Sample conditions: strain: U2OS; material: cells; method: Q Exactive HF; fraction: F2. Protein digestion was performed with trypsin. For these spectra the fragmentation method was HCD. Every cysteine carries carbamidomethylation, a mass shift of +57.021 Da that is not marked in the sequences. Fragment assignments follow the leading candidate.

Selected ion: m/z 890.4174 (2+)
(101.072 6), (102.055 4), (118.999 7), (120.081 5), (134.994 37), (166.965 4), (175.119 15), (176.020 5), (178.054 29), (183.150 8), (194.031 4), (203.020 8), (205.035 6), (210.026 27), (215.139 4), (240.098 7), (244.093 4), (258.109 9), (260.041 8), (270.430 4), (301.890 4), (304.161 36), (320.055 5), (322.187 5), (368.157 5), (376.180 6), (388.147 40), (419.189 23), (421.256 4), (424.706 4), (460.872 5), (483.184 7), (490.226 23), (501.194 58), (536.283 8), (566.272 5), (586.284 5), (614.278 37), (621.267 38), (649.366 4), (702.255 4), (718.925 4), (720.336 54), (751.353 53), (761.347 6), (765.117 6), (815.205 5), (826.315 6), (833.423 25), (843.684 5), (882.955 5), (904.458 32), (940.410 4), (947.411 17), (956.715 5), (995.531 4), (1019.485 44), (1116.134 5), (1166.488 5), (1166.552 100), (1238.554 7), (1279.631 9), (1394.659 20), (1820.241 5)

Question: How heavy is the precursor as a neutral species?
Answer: Computed: 1778.820 Da. Method: (m/z − 1.00728) × 2.

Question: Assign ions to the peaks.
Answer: 175.119 -> y1 | 304.161 -> y2 | 419.189 -> y3 | 490.226 -> y4 | 621.267 -> y5 | 720.336 -> y6 | 833.423 -> y7 | 904.458 -> y8 | 1019.485 -> y9 | 1166.552 -> y10 | 1279.631 -> y11 | 1394.659 -> y12 | 258.109 -> b3 | 501.194 -> b5 | 614.278 -> b6 | 761.347 -> b7 | 947.411 -> b9 | 240.098 -> b3-H2O | 368.157 -> b4-H2O | 483.184 -> b5-H2O | 586.284 -> a6 | 244.093 -> internal-QD | 388.147 -> internal-GSQD | 101.072 -> imm Q | 102.055 -> imm E | 120.081 -> imm F

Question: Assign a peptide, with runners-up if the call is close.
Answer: (ac)-AGSQDIFDAIVMADER (high)